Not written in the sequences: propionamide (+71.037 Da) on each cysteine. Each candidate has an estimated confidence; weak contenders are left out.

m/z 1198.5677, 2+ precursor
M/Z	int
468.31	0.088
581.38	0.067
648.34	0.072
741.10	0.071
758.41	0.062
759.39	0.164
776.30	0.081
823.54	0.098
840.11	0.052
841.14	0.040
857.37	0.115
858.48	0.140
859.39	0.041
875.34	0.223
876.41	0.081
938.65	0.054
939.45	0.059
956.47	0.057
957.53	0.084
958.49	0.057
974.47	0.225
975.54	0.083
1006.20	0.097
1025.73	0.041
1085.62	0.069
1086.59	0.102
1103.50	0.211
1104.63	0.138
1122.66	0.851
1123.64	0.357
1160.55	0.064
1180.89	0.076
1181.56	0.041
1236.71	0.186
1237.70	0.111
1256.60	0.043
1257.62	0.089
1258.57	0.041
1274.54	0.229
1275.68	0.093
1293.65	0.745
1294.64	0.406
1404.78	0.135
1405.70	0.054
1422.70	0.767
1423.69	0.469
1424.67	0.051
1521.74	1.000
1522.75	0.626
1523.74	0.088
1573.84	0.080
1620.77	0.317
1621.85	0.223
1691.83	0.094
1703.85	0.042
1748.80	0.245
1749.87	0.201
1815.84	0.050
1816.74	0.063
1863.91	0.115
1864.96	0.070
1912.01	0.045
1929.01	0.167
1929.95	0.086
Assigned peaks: y4 (468.31), y5 (581.38), y7 (823.54), y8 (938.65), y10 (1122.66), y11 (1236.71), y12 (1293.65), y13 (1422.70), y14 (1521.74), y15 (1620.77), y16 (1691.83), y17 (1748.80), y18 (1863.91), y19++ (1006.20), b6 (648.34), b8 (776.30), b9 (875.34), b10 (974.47), b11 (1103.50), b12 (1160.55), b13 (1274.54), b18 (1815.84), b19 (1929.01), b8-H2O (758.41), b8-NH3 (759.39), b9-H2O (857.37), b9-NH3 (858.48), b10-H2O (956.47), b10-NH3 (957.53), b11-H2O (1085.62), b13-H2O (1256.60), b13-NH3 (1257.62), b19-NH3 (1912.01), b9-NH3 isotope (859.39), b9 isotope (876.41), b10-NH3 isotope (958.49), b10 isotope (975.54), b11 isotope (1104.63), y10 isotope (1123.64), y11 isotope (1237.70), b13-NH3 isotope (1258.57), y12 isotope (1294.64), y13 isotope (1423.69), y14 isotope (1522.75), y15 isotope (1621.85), y17 isotope (1749.87), b18 isotope (1816.74), y18 isotope (1864.96), b19 isotope (1929.95)
Best candidate: NGVDFDGAVVEGNPSDEIISYAK
Est. probability: 99%
Alternatives: none in contention
PTMs: none; Molecular formula: C104H158N26O39; Precursor mass error: +1.2 ppm; Explained intensity: 91%; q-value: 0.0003; Neutral mass: 2395.121 Da

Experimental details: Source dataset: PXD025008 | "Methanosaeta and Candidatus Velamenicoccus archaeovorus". Sample conditions: run type: fraction series; organism: Methanosaeta and Candidatus Velamenicoccus archaeovorus (enrichment culture); material: cells; medium: methanogenic medium with limonene as carbon source; fraction: gel slice 10. Enzyme used for proteolysis: trypsin. The measurements used LTQ Orbitrap Velos as the mass spectrometer and CID for fragmentation. MS2 resolution: low (0.5 m/z tolerance).